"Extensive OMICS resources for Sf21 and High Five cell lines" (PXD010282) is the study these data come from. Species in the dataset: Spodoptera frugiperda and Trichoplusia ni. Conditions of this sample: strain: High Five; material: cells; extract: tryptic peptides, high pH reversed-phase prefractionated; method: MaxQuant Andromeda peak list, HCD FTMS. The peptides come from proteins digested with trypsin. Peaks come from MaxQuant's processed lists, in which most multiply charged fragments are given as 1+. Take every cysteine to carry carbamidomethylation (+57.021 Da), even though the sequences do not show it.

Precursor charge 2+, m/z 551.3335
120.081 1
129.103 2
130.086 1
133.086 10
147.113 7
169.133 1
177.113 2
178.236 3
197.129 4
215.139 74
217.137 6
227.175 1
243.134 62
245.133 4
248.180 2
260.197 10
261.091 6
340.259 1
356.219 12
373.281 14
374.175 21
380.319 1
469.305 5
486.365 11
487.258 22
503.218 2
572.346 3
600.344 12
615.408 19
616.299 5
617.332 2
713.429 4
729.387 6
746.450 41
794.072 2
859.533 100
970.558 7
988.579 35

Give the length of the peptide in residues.
A total of 9 residues.

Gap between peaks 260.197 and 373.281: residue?
A difference of 113.084 is observed; it matches leucine or isoleucine (L/I), residue mass 113.084.

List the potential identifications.
1) LELMEILLK (99%)

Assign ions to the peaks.
147.113 y1; 260.197 y2; 373.281 y3; 486.365 y4; 615.408 y5; 746.450 y6; 859.533 y7; 988.579 y8; 243.134 b2; 356.219 b3; 487.258 b4; 616.299 b5; 729.387 b6; 129.103 y1-H2O; 130.086 y1-NH3; 970.558 y8-H2O; 215.139 a2; 217.137 internal-LM-CO; 227.175 internal-IL; 245.133 internal-LM; 261.091 internal-ME; 340.259 internal-ILL; 374.175 internal-ELM; 469.305 internal-EILL; 503.218 internal-ELME